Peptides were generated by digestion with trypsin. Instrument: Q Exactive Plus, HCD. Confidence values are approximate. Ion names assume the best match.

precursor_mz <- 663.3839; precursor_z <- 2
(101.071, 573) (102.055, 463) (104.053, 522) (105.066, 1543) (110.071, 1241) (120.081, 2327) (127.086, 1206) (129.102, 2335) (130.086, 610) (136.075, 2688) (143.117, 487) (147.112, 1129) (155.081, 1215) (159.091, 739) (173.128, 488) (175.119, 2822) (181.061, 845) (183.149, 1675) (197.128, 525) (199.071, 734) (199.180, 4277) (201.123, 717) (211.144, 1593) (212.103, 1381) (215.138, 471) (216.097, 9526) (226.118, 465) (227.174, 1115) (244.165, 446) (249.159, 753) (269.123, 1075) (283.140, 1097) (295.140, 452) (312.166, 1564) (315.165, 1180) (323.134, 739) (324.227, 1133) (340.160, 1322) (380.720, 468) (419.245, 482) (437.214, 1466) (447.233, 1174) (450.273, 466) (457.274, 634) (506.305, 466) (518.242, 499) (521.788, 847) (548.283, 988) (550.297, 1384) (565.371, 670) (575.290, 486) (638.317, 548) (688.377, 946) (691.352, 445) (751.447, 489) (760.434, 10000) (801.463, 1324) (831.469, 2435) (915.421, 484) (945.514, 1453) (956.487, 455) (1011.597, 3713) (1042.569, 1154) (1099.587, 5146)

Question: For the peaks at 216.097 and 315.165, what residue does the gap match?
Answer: The difference is 99.068, which corresponds to valine (V), residue mass 99.068.

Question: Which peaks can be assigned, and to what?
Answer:
y1 +K	147.112
y3 +WN	447.233
y4 +Q	575.290
y5 +L	688.377
y6 +I	801.463
y8 +PI	1011.597
y8(2+)	506.305
b2 +SQ	216.097
b3 +V	315.165
y1-H2O	129.102
y1-NH3	130.086
b2-NH3	199.071
internal PII	324.227
internal PIILQ	565.371
internal PIILQW	751.447
Imm-Q	101.071
Imm-W	159.091

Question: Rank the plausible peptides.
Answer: SQVPIILQWNK, almost certain, 99%

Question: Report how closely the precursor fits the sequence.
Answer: Expected m/z 663.3824; deviation +2.2 ppm.

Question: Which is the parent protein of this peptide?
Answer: Leucine-rich repeat LGI family member 2 (Lgi2, Q8K4Z0), residues 398 to 408.

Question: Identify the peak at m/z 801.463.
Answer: The ion observed at m/z 801.463 is y6. It represents the last 6 residues (ILQWNK), charge 1+.

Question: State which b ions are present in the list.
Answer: b2 and b3.